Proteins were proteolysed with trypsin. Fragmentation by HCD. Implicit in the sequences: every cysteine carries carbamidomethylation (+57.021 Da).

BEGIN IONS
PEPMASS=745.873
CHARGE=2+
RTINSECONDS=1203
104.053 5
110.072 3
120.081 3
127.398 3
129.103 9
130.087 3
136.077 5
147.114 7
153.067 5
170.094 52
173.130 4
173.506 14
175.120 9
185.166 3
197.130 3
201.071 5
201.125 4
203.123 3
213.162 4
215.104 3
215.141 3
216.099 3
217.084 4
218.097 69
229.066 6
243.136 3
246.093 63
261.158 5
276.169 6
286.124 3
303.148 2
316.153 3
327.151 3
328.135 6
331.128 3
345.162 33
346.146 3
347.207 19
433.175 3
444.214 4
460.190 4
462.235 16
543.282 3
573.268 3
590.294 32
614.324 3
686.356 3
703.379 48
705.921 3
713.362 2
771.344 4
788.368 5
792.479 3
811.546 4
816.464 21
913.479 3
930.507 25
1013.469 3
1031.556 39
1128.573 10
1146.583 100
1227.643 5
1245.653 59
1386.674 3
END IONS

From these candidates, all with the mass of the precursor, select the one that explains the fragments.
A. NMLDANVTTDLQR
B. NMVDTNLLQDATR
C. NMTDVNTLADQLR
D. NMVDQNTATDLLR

B
Compare the matched b and y ions: 3 for A, 15 for B, 5 for C and 7 for D.

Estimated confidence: 0.99
Peak labels: [(104.053, "imm(M)"), (175.120, "y1"), (215.104, "int VD"), (216.099, "int TN"), (217.084, "int DT"), (218.097, "a2"), (229.066, "b2-NH3"), (246.093, "b2"), (276.169, "y2"), (316.153, "int VDT"), (327.151, "b3-H2O"), (328.135, "b3-NH3"), (331.128, "int DTN"), (345.162, "b3"), (346.146, "int MVD"), (347.207, "y3"), (444.214, "int DTNL"), (460.190, "b4"), (462.235, "y4"), (573.268, "y5-NH3"), (590.294, "y5"), (614.324, "y11-H2O++"), (686.356, "y6-NH3"), (703.379, "y6"), (771.344, "b7-NH3"), (788.368, "b7"), (816.464, "y7"), (913.479, "y8-NH3"), (930.507, "y8"), (1031.556, "y9"), (1128.573, "y10-H2O"), (1146.583, "y10"), (1227.643, "y11-H2O"), (1245.653, "y11")]